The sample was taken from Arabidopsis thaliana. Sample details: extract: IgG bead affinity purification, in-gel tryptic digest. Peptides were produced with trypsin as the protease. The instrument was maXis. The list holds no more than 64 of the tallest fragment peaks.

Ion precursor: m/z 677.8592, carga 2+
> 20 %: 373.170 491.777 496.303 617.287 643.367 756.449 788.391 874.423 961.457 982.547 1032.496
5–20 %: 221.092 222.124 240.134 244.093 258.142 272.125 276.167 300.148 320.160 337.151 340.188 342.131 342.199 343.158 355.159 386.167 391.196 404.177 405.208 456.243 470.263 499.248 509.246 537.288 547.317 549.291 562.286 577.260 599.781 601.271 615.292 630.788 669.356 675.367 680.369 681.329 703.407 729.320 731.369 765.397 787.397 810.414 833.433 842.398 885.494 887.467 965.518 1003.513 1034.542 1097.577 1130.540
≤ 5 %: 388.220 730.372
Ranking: {"EKDPELFHLAR": "99%"}
Formula: C61H95N17O18
Monoisotopic mass: 1353.7041 Da
Intensity explained: 35%
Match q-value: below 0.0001
Neutral mass: 1353.704 Da
Interpreted peaks:
240.134  b2-18
258.142  b2
340.188  int(PEL)
342.131  int(DPE)
355.159  b3-18
373.170  b3
491.777  y8^2+
496.303  y4
549.291  y9^2+
643.367  y5
756.449  y6
842.398  b7-17
885.494  y7
965.518  y8-17
982.547  y8
1097.577  y9
Another precursor seems to contribute: GYVASSGLPDETR (2+), giving b2 221.092, y2 276.167, b3 320.160, b4 391.196, y3 405.208, y5 617.287, y6 730.372, y7 787.397, y8 874.423, y9 961.457, y10 1032.496